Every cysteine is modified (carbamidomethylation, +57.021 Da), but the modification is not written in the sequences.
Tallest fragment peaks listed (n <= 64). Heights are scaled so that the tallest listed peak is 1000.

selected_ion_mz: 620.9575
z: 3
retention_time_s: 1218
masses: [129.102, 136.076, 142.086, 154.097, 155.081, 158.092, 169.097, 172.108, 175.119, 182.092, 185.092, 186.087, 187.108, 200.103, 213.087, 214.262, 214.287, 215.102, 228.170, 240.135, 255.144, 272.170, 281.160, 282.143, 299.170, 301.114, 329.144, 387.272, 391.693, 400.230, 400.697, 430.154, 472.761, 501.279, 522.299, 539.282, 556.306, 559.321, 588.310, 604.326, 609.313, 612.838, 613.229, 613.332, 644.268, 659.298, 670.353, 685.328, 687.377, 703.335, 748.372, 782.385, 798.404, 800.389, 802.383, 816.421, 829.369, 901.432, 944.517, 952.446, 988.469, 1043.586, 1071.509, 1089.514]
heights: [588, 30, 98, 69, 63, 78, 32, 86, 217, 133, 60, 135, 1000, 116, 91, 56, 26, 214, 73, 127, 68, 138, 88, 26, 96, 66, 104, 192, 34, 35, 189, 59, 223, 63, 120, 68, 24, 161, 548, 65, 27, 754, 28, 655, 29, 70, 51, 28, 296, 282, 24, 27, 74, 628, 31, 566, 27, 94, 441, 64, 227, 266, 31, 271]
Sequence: DVNADEKTSTPDSTQPR
Confidence: 99%
Modifications: none
Elemental formula: C74H121N23O33
Precursor error: +0.5 ppm
Explained intensity: 44%
Bonds covered: 13 of 16
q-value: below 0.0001
Peak assignments:
  158.092 y1-NH3
  175.119 y1
  185.092 internal PD-CO
  186.087 internal NA
  187.108 a2
  213.087 internal PD
  215.102 b2
  255.144 y2-NH3
  272.170 y2
  301.114 internal NAD
  329.144 b3
  391.693 y7-H2O^2+
  400.230 y3
  400.697 y7^2+
  430.154 internal NADE
  501.279 y4
  588.310 y5
  609.313 y11^2+
  685.328 y6-H2O
  703.335 y6
  782.385 y7-H2O
  800.389 y7
  901.432 y8
  988.469 y9
  1071.509 y10-H2O
  1089.514 y10

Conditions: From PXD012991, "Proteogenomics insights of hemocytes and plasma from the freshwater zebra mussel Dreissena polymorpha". Species: Dreissena polymorpha. The enzyme used for digestion was trypsin. The peptides were measured on Q Exactive.